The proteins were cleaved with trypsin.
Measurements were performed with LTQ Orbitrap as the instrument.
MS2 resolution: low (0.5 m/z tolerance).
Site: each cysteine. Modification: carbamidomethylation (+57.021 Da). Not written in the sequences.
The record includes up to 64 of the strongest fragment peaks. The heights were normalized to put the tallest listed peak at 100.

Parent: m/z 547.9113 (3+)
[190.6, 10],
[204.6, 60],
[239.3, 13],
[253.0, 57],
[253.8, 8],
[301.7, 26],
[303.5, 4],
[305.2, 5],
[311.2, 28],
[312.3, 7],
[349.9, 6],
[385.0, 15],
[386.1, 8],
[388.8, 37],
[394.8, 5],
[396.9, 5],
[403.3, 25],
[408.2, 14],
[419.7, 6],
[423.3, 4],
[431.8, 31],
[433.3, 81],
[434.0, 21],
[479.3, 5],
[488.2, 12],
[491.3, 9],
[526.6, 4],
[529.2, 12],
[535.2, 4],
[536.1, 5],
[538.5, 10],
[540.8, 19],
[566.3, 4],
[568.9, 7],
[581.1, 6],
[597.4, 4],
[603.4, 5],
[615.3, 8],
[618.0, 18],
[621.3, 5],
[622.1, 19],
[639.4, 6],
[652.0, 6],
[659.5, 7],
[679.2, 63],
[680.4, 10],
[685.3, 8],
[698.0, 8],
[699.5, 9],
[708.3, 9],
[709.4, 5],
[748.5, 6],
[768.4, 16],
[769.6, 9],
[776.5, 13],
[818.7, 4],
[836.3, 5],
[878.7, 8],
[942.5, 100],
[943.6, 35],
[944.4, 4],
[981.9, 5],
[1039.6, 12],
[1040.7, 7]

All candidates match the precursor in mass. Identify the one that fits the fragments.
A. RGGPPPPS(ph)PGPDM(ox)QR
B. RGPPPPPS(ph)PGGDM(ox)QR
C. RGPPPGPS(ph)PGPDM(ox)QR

Chosen: B (RGPPPPPS(ph)PGGDM(ox)QR). Matches (b and y ions) = 3 for A, 17 for B and 9 for C.

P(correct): 99%
What each peak is:
679.2,y6
204.6,b4(2+)
253.0,b5(2+)
388.8,y7(2+)
311.2,b3
301.7,b6(2+)
434.0,b8(2+)
622.1,y5
618.0,y11(2+)
768.4,b8-H3PO4
385.0,b8-H3PO4(2+)
408.2,b4
776.5,y7
488.2,b5-NH3
680.4,y6 13C
699.5,b7
685.3,b14-H3PO4(2+)
568.9,y11-H3PO4(2+)
621.3,b13-H3PO4(2+)
423.3,y8-H3PO4(2+)